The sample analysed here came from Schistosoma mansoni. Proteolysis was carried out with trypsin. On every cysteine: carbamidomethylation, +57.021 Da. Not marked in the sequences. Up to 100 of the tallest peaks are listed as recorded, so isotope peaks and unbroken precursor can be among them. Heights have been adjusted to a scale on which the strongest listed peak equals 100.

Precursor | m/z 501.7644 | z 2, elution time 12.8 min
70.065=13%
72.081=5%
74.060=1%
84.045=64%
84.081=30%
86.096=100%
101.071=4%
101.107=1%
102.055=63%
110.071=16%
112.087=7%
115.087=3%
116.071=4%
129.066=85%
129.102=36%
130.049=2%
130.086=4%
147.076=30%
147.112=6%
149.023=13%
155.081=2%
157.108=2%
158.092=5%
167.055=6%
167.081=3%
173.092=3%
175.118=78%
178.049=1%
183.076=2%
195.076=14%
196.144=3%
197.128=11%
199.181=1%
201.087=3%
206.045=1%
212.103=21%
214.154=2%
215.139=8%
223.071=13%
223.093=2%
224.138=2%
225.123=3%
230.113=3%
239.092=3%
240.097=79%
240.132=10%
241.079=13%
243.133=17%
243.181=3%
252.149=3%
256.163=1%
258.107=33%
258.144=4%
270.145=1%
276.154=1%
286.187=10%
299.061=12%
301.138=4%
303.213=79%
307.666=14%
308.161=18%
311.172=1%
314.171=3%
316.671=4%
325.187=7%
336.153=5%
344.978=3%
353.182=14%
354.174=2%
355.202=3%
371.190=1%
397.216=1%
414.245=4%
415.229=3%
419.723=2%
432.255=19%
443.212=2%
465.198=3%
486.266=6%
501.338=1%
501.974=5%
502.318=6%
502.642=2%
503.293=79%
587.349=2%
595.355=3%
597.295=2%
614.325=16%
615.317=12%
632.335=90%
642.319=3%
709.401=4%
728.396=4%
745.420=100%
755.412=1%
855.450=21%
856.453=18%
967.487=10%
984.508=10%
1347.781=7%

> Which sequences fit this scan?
{"EQLEAEKR": 0.99}

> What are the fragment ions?
84.05 E-H2O immonium; 84.08 K-NH3 immonium; 86.10 L/I immonium; 101.07 Q immonium; 101.11 K immonium; 102.06 a1; 112.09 R-NH3 immonium; 157.11 y1-H2O; 158.09 y1-NH3; 173.09 int EA-CO; 175.12 y1; 183.08 int EA-H2O; 201.09 int EA; 215.14 int LE-CO; 225.12 int LE-H2O; 230.11 a2; 240.10 b2-H2O; 240.13 int EK-H2O; 241.08 b2-NH3; 243.13 int LE; 252.15 y4 2+; 258.11 b2; 258.14 int EK; 286.19 y2-NH3; 303.21 y2; 307.67 y5-H2O 2+; 314.17 int LEA; 316.67 y5 2+; 353.18 b3-H2O; 371.19 b3; 414.25 y3-H2O; 415.23 y3-NH3; 432.26 y3; 443.21 int LEAE; 486.27 y4-NH3; 614.33 y5-H2O; 632.34 y5; 728.40 y6-NH3; 745.42 y6